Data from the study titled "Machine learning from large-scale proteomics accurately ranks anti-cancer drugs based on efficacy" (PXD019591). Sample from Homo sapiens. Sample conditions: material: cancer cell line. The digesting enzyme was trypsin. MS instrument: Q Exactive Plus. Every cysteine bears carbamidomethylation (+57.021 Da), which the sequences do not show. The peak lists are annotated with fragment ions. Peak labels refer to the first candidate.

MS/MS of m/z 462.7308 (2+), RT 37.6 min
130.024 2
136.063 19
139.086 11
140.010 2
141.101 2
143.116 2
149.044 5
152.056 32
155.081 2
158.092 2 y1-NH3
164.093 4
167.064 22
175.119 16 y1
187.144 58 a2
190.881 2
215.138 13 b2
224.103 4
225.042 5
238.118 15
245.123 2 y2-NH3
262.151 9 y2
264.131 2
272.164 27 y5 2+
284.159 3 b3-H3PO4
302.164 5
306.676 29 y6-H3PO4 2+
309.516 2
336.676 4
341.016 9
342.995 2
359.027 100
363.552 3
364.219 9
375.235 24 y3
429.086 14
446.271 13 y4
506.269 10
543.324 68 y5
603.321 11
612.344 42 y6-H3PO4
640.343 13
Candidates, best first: {"TLS[Phospho]PAISR": "99%"}
Molecular formula: C36H66N11O15P; Monoisotopic mass: 923.4477 Da; Precursor error: -0.8 ppm; Matched intensity: 50%; Bond coverage: 6 of 7; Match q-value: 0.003; Organism: Homo sapiens; Observed mass: 923.447 Da; Stretches of unproven order: T1-L2